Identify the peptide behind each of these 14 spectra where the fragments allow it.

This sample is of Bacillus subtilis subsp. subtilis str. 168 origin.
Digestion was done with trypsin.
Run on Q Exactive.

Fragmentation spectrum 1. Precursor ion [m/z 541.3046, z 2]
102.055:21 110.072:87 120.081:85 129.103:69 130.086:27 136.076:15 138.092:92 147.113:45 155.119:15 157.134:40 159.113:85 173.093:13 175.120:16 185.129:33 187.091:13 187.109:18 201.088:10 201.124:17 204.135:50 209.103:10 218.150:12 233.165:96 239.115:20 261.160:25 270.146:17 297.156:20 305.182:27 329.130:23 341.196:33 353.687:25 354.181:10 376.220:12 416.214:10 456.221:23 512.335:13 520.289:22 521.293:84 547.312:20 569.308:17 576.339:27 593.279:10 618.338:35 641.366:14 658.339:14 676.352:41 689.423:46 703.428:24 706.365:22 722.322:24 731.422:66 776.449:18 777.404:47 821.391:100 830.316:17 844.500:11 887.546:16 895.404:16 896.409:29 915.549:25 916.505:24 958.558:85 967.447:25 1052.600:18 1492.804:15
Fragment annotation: nothing assigned
Rank 1: not identified
Neutral mass: 1080.595 Da

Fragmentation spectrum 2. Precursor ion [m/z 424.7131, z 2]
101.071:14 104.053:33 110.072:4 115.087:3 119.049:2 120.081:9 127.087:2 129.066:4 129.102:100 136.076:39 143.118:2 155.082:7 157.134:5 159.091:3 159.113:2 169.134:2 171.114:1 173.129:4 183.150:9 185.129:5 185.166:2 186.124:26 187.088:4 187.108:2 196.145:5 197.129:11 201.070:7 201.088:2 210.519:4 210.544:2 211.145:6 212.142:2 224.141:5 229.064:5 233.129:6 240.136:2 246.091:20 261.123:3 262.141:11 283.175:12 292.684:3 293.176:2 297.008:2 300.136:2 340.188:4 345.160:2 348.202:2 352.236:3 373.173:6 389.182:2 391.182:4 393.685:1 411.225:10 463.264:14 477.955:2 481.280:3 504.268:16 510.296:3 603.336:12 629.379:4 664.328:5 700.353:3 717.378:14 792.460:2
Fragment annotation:
  129.102 y1-H2O
  104.053 M immonium
  246.091 b2
  504.268 y4
  717.378 y6
  603.336 y5
  262.141 y2
  373.173 y3-H2O
  229.064 b2-NH3
  391.182 y3
  700.353 y6-NH3
  345.160 b3
Rank 1: MNVLEDK (confidence 90%)
Neutral mass: 847.412 Da

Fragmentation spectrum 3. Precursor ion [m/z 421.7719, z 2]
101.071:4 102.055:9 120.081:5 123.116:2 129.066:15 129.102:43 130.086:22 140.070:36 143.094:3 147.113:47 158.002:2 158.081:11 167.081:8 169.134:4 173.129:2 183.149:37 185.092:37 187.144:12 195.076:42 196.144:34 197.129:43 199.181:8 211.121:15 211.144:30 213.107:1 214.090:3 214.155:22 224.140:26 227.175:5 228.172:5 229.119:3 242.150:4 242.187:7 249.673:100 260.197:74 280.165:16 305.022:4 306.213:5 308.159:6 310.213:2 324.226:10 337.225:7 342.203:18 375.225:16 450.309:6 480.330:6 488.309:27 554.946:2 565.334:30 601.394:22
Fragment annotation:
  260.197 y2
  147.113 y1
  129.102 y1-H2O
  565.334 b5-H2O
  488.309 y4
  224.140 b2-H2O
  130.086 y1-NH3
  601.394 y5
  214.155 a2
  342.203 ILD internal
  375.225 y3
  337.225 b3-H2O
  242.187 y2-H2O
  450.309 b4-H2O
  101.071 a1
  242.150 b2
Rank 1: QIILDLK (confidence 95%)
Neutral mass: 841.529 Da

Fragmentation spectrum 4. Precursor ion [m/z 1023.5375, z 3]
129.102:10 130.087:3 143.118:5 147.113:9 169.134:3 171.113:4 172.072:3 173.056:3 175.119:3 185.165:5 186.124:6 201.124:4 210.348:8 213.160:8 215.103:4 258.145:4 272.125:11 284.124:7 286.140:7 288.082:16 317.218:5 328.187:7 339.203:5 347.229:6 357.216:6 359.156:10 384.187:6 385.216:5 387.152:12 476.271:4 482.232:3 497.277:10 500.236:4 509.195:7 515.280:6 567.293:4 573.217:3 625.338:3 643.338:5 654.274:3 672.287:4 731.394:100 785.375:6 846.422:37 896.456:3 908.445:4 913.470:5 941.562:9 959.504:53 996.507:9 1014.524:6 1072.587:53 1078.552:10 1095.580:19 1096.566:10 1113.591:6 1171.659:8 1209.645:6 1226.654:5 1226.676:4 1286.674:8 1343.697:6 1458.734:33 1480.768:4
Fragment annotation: nothing assigned
Rank 1: unidentified
Neutral mass: 3067.591 Da

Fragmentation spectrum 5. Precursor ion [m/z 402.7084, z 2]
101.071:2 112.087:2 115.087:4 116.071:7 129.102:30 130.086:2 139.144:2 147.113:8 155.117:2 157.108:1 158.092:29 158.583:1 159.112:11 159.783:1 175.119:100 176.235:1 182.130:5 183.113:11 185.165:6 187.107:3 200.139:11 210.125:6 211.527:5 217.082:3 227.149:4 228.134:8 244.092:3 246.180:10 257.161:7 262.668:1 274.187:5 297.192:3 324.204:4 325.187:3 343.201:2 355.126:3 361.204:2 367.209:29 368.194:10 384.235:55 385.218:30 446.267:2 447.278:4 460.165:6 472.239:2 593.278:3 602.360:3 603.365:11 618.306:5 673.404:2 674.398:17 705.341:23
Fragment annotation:
  129.102 y1-H2O
  705.341 y6
  159.112 a2
  246.180 y2
  147.113 y1
  618.306 y5
  187.107 b2
  130.086 y1-NH3
  343.201 y3-H2O
  361.204 y3
  101.071 Q immonium
  472.239 y4-NH3
Rank 1: VSEQDVK (confidence 80%)
Neutral mass: 803.402 Da

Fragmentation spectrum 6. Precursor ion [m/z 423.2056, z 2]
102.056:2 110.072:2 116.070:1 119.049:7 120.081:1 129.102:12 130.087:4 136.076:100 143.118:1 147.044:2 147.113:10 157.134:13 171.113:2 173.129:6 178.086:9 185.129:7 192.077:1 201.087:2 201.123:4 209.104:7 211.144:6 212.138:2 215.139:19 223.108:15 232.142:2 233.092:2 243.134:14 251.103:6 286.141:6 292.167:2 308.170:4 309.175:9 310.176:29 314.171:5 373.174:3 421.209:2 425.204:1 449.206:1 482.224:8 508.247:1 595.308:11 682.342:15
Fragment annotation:
  136.076 Y immonium
  310.176 y2
  223.108 a2
  682.342 y6
  129.102 y1-H2O
  595.308 y5
  147.113 y1
  482.224 y4
  251.103 b2
  173.129 SL-CO internal
  286.141 LGD internal
  130.087 y1-NH3
  201.123 SL internal
  373.174 SLGD internal
  292.167 y2-H2O
  233.092 b2-H2O
  421.209 b4
  171.113 LG internal
  143.118 LG-CO internal
  425.204 y3
  449.206 LGDY internal
Rank 1: YSLGDYK (confidence 95%)
Neutral mass: 844.397 Da

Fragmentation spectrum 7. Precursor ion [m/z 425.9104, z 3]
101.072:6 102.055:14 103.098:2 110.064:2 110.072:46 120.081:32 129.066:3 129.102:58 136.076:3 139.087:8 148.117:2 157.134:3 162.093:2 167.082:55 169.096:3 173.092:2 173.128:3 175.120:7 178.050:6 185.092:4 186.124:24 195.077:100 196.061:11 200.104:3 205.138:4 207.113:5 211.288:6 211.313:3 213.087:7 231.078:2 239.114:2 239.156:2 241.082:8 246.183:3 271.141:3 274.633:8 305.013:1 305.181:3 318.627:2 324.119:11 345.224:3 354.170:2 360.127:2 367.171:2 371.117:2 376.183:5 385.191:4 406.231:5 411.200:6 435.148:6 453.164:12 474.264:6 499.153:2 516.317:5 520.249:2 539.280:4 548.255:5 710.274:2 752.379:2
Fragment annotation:
  129.102 y1-H2O
  110.072 H immonium
  274.633 b5^2+
  411.200 b4
  101.072 Q immonium
  548.255 b5
  516.317 y5
  246.183 y2
  239.114 b2
Rank 1: HTTAHVLAQAVK (confidence 35%)
Neutral mass: 1274.709 Da

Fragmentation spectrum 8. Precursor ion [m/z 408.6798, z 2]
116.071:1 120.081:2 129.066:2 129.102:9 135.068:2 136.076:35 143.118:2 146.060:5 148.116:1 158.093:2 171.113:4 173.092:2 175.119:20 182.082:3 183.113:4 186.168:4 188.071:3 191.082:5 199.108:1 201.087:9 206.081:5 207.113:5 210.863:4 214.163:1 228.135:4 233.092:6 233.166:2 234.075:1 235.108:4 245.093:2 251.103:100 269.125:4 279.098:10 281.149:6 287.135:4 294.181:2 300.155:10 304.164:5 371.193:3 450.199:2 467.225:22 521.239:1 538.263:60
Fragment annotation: nothing assigned
Rank 1: not identified
Neutral mass: 815.345 Da

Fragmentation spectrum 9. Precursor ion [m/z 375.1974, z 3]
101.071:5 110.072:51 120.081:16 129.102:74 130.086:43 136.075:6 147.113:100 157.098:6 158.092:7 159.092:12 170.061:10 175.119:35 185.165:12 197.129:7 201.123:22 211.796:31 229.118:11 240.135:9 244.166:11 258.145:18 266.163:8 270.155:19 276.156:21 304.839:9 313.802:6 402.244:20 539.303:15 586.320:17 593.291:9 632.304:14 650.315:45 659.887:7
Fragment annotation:
  147.113 y1
  129.102 y1-H2O
  130.086 y1-NH3
  276.156 y2
  258.145 y2-H2O
  120.081 F immonium
  159.092 W immonium
  158.092 b2^2+
Rank 1: KWKEEFEK (confidence 65%)
Neutral mass: 1122.570 Da

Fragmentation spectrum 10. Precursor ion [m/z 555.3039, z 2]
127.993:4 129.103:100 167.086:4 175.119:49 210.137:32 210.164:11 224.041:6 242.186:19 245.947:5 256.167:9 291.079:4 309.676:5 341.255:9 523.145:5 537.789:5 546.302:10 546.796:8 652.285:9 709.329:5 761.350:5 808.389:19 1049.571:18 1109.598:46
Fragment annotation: nothing assigned
Rank 1: not identified
Neutral mass: 1108.593 Da

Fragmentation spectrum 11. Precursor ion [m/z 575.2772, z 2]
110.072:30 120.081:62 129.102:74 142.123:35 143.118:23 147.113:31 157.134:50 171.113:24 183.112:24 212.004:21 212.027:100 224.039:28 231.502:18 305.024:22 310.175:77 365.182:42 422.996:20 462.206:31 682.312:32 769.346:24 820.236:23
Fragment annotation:
  310.175 b3
  129.102 y1-H2O
  365.182 y3
  682.312 y6
  147.113 y1
  183.112 a2
  769.346 y7
Rank 1: (-17.03)-QVVASTSESMK (confidence 85%)
Neutral mass: 1148.540 Da

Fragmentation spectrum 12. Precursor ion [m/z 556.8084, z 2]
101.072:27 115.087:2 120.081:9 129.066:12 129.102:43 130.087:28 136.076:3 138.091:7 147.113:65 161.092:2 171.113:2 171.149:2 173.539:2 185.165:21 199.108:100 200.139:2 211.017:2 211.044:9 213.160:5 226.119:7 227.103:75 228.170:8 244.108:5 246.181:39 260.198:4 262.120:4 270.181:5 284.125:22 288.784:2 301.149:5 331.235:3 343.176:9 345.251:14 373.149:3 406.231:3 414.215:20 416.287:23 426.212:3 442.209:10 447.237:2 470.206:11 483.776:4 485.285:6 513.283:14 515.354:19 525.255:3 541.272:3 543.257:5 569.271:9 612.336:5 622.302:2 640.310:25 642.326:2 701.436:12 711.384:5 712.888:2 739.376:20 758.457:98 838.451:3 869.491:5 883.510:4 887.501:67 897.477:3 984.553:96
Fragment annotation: nothing assigned
Rank 1: unknown
Neutral mass: 1111.602 Da

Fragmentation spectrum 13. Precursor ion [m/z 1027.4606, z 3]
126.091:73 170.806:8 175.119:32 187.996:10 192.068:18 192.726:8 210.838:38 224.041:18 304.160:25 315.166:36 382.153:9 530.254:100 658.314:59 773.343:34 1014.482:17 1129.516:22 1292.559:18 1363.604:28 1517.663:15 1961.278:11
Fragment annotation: nothing assigned
Rank 1: no reliable match
Neutral mass: 3079.360 Da

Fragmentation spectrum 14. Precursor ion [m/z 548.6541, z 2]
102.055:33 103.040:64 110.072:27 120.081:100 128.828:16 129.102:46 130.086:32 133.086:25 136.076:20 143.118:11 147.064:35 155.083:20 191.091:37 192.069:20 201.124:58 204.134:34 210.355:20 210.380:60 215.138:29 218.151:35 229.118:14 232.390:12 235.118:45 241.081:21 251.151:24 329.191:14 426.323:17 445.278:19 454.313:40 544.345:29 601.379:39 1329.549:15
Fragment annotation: nothing assigned
Rank 1: no confident match
Neutral mass: 1095.294 Da